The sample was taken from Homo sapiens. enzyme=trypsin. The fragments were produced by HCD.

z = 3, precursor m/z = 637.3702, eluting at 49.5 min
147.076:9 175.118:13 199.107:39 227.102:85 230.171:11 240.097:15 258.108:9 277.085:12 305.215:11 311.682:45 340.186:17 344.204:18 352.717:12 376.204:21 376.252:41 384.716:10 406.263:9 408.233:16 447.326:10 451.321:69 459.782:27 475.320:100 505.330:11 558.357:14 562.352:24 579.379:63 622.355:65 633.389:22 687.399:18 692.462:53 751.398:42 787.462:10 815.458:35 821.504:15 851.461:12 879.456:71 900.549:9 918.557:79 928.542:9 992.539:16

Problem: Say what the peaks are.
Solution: 199.11 int PE-CO, 227.10 int PE, 240.10 int EQ-H2O, 258.11 int EQ, 277.09 int M[Oxidation]E, 305.22 tag ion, 340.19 int IPE, 376.25 b1+, 447.33 a2+, 451.32 y1+, 459.78 y5++, 475.32 b2+, 558.36 b3-CH4SO+, 562.35 y2-NH3+, 579.38 y2+, 622.36 b3+, 687.40 b4-CH4SO+, 692.46 y3+, 751.40 b4+, 815.46 b5-CH4SO+, 821.50 y4+, 851.46 a5+, 879.46 b5+, 900.55 y5-H2O+, 918.56 y5+, 928.54 b6-CH4SO+, 992.54 b6+

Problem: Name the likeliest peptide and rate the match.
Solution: [TMTpro]-AVM[Oxidation]EQIPEIQK[TMTpro] (confidence 99%)

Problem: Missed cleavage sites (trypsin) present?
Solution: No.

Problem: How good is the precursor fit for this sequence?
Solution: The error is +2.5 ppm, given a calculated m/z of 637.3686.

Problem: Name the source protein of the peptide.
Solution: Exportin-5 (XPO5, Q9HAV4), residues 1113 to 1123.

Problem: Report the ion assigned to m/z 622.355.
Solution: The signal at m/z 622.355 corresponds to b3+, namely the first 3 residues (AVM), charge 1+.